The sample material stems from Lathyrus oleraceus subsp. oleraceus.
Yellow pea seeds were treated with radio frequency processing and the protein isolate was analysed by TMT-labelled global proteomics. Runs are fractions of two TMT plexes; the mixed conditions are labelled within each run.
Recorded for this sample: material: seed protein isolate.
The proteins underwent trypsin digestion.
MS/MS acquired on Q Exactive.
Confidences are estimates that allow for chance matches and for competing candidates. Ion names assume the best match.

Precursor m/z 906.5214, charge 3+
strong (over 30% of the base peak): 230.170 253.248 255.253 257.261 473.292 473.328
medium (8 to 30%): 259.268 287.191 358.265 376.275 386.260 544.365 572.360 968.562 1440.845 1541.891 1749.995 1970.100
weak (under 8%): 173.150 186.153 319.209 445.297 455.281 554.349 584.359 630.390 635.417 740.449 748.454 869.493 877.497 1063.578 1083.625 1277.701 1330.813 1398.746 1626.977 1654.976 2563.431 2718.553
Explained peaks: y1 (376.275), y2 (473.328), y4 (748.454), y5 (877.497), y6 (1063.578), y8 (1277.701), y10 (1749.995), b1 (287.191), b2 (386.260), b3 (473.292), b4 (572.360), b6 (740.449), b8 (968.562), b10 (1440.845), b11 (1541.891), b12 (1654.976), b14 (1970.100), y3-NH3 (584.359), b3-H2O (455.281), b4-H2O (554.349), a2 (358.265), a3 (445.297), a4 (544.365), a12 (1626.977), internal-PALDK[TMT6plex]D (869.493), whole tag (230.170)
Top candidate: [TMT6plex]-GVSVPALDK[TMT6plex]DTLWEFQPK[TMT6plex]
Est. probability: 99%
Mods: a TMT 6/10/11-plex tag on the N-terminus, a TMT 6/10/11-plex tag on K9 and a TMT 6/10/11-plex tag on K18; Calculated monoisotopic mass: 2716.5408 Da; Matched intensity: 56%; Backbone bonds with an ion: 13 of 17; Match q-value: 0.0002; From protein: V-type proton ATPase catalytic subunit A (KIW84_076861, A0A9D4VYX9); Residues: 124-141; Observed mass: 2716.542 Da